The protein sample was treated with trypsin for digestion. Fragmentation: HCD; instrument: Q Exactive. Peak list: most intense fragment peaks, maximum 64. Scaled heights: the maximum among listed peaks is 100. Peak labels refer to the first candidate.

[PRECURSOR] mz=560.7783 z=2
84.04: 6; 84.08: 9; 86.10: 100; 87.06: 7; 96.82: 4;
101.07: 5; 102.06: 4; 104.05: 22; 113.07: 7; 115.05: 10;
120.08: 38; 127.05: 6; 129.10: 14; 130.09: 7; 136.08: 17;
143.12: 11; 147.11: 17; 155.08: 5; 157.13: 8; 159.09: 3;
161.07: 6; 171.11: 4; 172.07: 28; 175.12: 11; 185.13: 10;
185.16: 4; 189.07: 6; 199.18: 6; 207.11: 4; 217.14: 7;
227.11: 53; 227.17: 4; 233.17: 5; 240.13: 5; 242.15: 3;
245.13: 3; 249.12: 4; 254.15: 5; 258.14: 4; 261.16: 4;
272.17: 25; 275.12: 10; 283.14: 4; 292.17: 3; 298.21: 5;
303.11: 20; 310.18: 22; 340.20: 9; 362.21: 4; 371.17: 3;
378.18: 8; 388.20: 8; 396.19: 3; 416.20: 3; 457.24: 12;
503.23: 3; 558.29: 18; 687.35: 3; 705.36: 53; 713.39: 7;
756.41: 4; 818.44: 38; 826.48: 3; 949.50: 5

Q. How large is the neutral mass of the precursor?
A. 1119.542 Da, from (m/z − 1.00728) × 2.

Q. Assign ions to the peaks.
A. 147.11 -> y1 +K, 310.18 -> y2 +Y, 457.24 -> y3 +F, 558.29 -> y4 +T, 705.36 -> y5 +F, 818.44 -> y6 +I, 115.05 -> b2 +GG, 172.07 -> b3 +G, 303.11 -> b4 +M, 129.10 -> y1-H2O, 130.09 -> y1-NH3, 292.17 -> y2-H2O, 687.35 -> y5-H2O, 87.06 -> a2, 275.12 -> a4, 161.07 -> internal-GM-CO, 189.07 -> internal-GM, 217.14 -> internal-MI-CO, 233.17 -> internal-IF-CO, 245.13 -> internal-MI, 249.12 -> internal-FT, 261.16 -> internal-IF, 362.21 -> internal-IFT, 378.18 -> internal-FTF-H2O, 396.19 -> internal-FTF, 84.08 -> imm. K-NH3, 86.10 -> imm. L/I, 104.05 -> imm. M, 120.08 -> imm. F, 136.08 -> imm. Y

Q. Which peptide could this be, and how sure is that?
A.
- GGGMIFTFYK (99%)

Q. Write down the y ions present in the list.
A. y1, y2, y3, y4, y5 and y6.

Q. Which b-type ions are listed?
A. b2, b3 and b4.